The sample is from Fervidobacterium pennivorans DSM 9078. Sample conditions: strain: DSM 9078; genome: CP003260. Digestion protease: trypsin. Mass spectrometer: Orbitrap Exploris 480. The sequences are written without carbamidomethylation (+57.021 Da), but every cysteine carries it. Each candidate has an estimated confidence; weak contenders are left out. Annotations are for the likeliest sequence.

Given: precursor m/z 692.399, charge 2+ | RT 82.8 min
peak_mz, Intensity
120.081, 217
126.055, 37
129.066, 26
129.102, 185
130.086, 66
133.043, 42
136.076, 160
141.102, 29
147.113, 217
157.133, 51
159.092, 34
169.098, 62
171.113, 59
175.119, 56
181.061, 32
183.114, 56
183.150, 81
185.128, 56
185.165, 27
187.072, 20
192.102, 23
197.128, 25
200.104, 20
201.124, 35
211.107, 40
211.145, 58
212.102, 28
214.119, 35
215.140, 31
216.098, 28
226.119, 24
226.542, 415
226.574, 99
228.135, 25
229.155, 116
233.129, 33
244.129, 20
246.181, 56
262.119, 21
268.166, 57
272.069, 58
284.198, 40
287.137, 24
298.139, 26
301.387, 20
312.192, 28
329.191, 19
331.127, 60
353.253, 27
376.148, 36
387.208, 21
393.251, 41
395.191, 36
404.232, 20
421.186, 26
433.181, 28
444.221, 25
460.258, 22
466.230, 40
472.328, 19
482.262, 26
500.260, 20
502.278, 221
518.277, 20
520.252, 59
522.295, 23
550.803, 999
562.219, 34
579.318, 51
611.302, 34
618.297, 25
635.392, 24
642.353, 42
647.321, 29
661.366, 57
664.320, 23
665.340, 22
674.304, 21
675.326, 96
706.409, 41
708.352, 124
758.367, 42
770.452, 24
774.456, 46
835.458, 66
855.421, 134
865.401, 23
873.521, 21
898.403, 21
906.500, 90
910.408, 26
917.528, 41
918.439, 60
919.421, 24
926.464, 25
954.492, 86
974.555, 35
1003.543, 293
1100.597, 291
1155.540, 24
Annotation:
| m/z | ion |
|---|---|
| 147.11 | y1 +K |
| 246.18 | y2 +V |
| 393.25 | y3 +F |
| 522.30 | y4 +E |
| 706.41 | y6 +AI |
| 835.46 | y7 +E |
| 906.50 | y8 +A |
| 1003.54 | y9 +P |
| 502.28 | y9^2 |
| 1100.60 | y10 +P |
| 550.80 | y10^2 |
| 171.11 | b2 +LG |
| 284.20 | b3 +I |
| 129.10 | y1-H2O |
| 130.09 | y1-NH3 |
| 229.16 | y2-NH3 |
| 141.10 | int. PA-CO |
| 157.13 | int. AI-CO |
| 169.10 | int. PA |
| 183.15 | int. IP-CO |
| 185.13 | int. AI |
| 211.15 | int. IP |
| 268.17 | int. GIP |
| 298.14 | int. PAE |
| 395.19 | int. PPAE |
| 466.23 | int. PPAEA |
| 482.26 | int. PAEAI |
| 579.32 | int. PPAEAI |
| 611.30 | int. PAEAIE |
| 120.08 | F immonium |
Rank 1: LGIPPAEAIEFVK [near certain]
Chemical formula: C66H106N14O18; Theoretical neutral mass: 1382.7810 Da; Intensity explained: 54%; Bond coverage: 10 of 12; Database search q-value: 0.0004; Organism: Fervidobacterium pennivorans; Neutral mass: 1382.783 Da
Probable second peptide in the scan: TNDVAGDGTTTATVLAQAMIK (3+, m/z 693.35): b2 216.10, b3 331.13, y6 661.37, y7 774.46, y8 873.52